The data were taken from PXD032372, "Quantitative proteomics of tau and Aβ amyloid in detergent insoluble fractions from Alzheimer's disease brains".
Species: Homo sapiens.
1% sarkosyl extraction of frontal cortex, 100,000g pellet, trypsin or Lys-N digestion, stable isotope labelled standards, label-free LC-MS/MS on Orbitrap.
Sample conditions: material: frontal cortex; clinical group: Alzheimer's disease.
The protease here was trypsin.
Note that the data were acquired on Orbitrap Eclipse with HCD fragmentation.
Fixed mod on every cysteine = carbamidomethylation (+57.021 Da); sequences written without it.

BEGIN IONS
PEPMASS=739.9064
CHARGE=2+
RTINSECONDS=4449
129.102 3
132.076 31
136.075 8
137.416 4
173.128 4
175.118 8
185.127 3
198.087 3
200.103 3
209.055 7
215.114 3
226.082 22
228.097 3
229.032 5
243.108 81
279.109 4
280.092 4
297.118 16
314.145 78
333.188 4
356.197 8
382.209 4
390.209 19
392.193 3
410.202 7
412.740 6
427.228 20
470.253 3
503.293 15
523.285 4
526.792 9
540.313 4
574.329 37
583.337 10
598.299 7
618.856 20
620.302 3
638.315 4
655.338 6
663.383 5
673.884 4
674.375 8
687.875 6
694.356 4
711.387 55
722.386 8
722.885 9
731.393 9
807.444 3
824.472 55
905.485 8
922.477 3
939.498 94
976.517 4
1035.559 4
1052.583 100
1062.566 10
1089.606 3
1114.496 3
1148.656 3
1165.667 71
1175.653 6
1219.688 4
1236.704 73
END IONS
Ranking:
- NQALLDLHALGSAR - firm, 99%
Modified residues: none | Molecular formula: C63H107N21O20 | Precursor error: -1.3 ppm | Explained intensity: 86% | Protein match: Ferritin light chain (FTL, P02792) | Residues: 108-121 | Organism: Homo sapiens | Measured neutral mass: 1477.798 Da
Interpreted peaks:
1052.583 y10
939.498 y9
243.108 b2
314.145 b3
1236.704 y12
1165.667 y11
824.472 y8
711.387 y7
574.329 y6
226.082 b2-NH3
427.228 b4
618.856 y12 2+
390.209 y4
297.118 b3-NH3
503.293 y5
583.337 y11 2+
526.792 y10 2+
731.393 parent-NH3 2+
674.375 y13-NH3 2+
175.118 y1
356.197 y7 2+
905.485 b8
410.202 b4-NH3
655.338 b6
412.740 y8 2+
976.517 b9
540.313 b5
638.315 b6-NH3
694.356 y7-NH3
523.285 b5-NH3
1219.688 y12-NH3
333.188 y3
1035.559 y10-NH3
673.884 y13-H2O 2+
1089.606 b10
922.477 y9-NH3
470.253 y9 2+
200.103 internal-QA
215.114 a2
185.127 internal-AL
807.444 y8-NH3